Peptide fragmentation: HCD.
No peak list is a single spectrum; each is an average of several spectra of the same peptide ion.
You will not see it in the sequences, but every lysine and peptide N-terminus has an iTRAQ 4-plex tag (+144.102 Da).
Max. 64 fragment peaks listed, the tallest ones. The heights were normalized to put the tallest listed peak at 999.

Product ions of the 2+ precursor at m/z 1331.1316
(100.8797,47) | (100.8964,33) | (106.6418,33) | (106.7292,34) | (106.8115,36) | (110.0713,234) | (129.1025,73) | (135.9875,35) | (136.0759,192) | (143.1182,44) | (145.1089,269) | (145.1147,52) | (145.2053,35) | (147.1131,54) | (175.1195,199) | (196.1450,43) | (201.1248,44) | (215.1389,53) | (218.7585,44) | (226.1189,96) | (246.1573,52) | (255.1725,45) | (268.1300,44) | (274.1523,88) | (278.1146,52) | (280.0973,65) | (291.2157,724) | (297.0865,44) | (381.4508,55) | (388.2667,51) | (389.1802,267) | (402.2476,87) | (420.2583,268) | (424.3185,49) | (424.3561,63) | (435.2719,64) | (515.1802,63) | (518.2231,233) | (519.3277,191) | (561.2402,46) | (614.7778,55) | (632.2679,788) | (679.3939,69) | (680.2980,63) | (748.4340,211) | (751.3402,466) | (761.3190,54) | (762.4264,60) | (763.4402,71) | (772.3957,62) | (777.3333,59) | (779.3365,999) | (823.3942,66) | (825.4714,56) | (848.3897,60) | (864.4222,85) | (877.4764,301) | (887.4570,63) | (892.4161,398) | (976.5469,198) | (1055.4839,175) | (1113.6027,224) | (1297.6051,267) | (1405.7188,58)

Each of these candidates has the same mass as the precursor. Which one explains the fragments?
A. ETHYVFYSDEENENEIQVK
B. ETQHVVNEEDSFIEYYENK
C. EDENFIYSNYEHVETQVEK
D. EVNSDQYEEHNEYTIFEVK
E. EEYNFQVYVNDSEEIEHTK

EDENFIYSNYEHVETQVEK, candidate C. The counts of b and y ions that match are 2 for A, 2 for B, 15 for C, 3 for D and 3 for E.

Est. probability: 99%
Assigned peaks: Imm-H 110.0713, Imm-Y 136.0759, cleaved tag 145.1089, a1 246.1573, b1 274.1523, internal NY 278.1146, y1 291.2157, b2 389.1802, y2-H2O 402.2476, y2 420.2583, b3 518.2231, y3 519.3277, b4 632.2679, y5 748.4340, a5 751.3402, b5-H2O 761.3190, b5 779.3365, a6 864.4222, y6 877.4764, b6 892.4161, y7 976.5469, b7 1055.4839, y8 1113.6027, y10 1405.7188